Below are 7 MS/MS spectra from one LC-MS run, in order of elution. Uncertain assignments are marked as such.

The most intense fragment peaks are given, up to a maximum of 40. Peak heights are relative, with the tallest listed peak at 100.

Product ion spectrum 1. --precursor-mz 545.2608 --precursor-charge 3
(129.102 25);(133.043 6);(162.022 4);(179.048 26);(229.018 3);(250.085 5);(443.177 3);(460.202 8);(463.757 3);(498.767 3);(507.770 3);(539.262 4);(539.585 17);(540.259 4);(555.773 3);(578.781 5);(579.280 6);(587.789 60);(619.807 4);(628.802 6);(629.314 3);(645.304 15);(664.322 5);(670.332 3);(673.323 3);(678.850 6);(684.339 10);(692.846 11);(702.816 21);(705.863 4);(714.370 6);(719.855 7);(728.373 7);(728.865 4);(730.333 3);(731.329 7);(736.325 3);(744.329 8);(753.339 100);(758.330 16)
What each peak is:
753.34  y12++
587.79  y9++
179.05  y1+
702.82  y11++
539.59  precursor-NH3+++
645.30  y10++
692.85  b11++
684.34  b11-NH3++
744.33  y12-H2O++
460.20  b4+
728.37  b12++
719.86  b12-NH3++
133.04  imm. C(cam)
579.28  y9-NH3++
250.09  y2+
578.78  y9-H2O++
539.26  precursor-H2O+++
443.18  b4-NH3+
Peptide matches:
- KTDDQRNRLQEAC[+57.0215] - 99%
Calculated mass: 1632.7638 Da
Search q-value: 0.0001
Source protein: cAMP-dependent protein kinase type II-beta regulatory subunit (PRKAR2B, P31323)
Location: 137-149
Neutral mass: 1632.761 Da

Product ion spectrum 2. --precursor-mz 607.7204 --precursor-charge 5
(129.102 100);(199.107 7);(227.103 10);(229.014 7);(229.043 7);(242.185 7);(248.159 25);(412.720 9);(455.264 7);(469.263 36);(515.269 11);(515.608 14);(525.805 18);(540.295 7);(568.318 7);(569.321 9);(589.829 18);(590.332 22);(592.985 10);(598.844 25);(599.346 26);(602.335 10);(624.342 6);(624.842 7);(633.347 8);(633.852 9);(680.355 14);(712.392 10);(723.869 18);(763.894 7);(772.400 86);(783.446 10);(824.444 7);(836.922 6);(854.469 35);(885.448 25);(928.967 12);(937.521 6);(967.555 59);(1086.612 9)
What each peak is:
772.40  y14++
469.26  b9++
885.45  y16++
590.33  b11++ isotope
525.81  b10++
723.87  y13++
589.83  b11++
515.61  y14+++ isotope
680.36  y12++
928.97  y17++
515.27  y14+++
227.10  internal-PE
412.72  b8++
633.85  b12++ isotope
633.35  b12++
624.84  b12-NH3++
763.89  y14-NH3++
199.11  internal-PE-CO
824.44  b8+
937.52  b9+
836.92  y15++
624.34  b12-H2O++
Peptide matches:
- KPRPSSGNLLQSPEPSYGPARPRQQSLS - 90%
Calculated mass: 3033.5744 Da
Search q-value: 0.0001
Source protein: Ras/Rap GTPase-activating protein SynGAP (SYNGAP1, Q96PV0)
Location: 1083-1110
Neutral mass: 3033.566 Da

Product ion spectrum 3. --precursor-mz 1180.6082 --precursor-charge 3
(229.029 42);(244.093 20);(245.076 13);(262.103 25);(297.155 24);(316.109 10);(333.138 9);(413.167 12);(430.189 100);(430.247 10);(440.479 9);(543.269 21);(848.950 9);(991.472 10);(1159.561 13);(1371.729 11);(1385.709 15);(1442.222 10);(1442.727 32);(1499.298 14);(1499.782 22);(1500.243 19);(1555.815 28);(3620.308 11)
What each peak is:
430.19  y4+
1442.73  b27++
1555.82  b29++
262.10  y2+
297.16  internal-PQA
543.27  y5+
244.09  y2-H2O+
1499.30  b28++
245.08  y2-NH3+
413.17  y4-NH3+
316.11  y3-NH3+
333.14  y3+
848.95  b16++
Peptide matches:
- KVPPPRSPQAQEAPVNIDEGLTGC[+57.0215]TIQLLPAQD - 60%
Neutral mass: 3538.803 Da

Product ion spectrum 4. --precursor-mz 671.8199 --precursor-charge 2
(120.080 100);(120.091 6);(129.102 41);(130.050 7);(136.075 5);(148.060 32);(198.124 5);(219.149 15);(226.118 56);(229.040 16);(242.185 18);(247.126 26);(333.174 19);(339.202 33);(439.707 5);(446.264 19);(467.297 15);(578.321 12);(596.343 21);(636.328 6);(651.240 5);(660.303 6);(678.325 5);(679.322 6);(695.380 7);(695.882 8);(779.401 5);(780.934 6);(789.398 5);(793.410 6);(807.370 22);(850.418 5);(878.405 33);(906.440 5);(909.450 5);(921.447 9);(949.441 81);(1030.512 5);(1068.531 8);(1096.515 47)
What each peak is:
120.08  imm. F
949.44  b9+
1096.52  b10+
878.41  b8+
148.06  y1+
247.13  y2+
807.37  b7+
921.45  a9+
130.05  y1-H2O+
660.30  b6+
439.71  b8++
Peptide matches:
- KAVMDDFAAFVE - 99%
Calculated mass: 1341.6275 Da
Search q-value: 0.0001
Source protein: Albumin (ALB, P02768)
Location: 569-580
Neutral mass: 1341.625 Da

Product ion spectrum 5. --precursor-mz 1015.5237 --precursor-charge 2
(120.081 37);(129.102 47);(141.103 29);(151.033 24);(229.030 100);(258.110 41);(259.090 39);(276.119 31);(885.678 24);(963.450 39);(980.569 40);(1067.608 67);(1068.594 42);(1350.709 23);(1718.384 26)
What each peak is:
1067.61  b10+
258.11  y2-H2O+
980.57  b9+
259.09  y2-NH3+
963.45  y9+
120.08  imm. F
276.12  y2+
1350.71  b13+
Peptide matches:
- KTGPQLLELSPGEGFSIQE - 60%
Neutral mass: 2029.033 Da

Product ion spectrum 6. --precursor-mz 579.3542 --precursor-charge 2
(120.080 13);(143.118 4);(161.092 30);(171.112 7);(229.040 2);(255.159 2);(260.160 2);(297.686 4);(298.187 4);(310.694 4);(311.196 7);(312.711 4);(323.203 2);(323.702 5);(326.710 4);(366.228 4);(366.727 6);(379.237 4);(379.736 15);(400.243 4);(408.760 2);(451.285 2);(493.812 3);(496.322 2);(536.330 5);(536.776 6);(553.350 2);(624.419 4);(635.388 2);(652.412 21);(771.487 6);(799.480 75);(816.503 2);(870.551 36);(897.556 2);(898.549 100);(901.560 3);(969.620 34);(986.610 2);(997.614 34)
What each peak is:
898.55  b8+
799.48  b7+
870.55  a8+
969.62  a9+
997.61  b9+
161.09  y2+
652.41  b6+
120.08  imm. F
171.11  internal-VA
771.49  a7+
624.42  a6+
326.71  b6++
143.12  internal-VA-CO
400.24  b7++
635.39  b6-NH3+
260.16  y3+
496.32  b4+
Peptide matches:
- [+42.0106]-ALLRGVFVVAA - 99%
Calculated mass: 1156.6968 Da
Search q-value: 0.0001
Source protein: 3-ketoacyl-CoA thiolase, mitochondrial (ACAA2, P42765)
Location: 2-12
Neutral mass: 1156.694 Da

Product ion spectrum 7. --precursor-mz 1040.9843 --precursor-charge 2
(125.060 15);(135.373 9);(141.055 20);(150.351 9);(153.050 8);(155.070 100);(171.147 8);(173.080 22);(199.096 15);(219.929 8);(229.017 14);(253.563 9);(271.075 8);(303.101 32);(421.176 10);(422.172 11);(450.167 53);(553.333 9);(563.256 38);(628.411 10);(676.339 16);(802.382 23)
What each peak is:
450.17  b3+
563.26  b4+
303.10  b2+
802.38  y7+
676.34  b5+
422.17  a3+
421.18  y3+
Peptide matches:
- [+42.0106]-MEFLLGNPFSTPVGQC[+57.0215]LE - 90%
Calculated mass: 2079.9646 Da
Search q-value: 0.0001
Source protein: TOM1-like protein 2 (TOM1L2, Q6ZVM7)
Location: 1-18
Neutral mass: 2079.954 Da

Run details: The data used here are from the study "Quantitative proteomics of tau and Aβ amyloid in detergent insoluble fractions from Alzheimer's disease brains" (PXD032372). This sample is of Homo sapiens origin. Experimental condition: material: frontal cortex; clinical group: Alzheimer's disease. Cleavage enzyme: Lys-N. Instrument = Orbitrap Eclipse; fragmentation = HCD.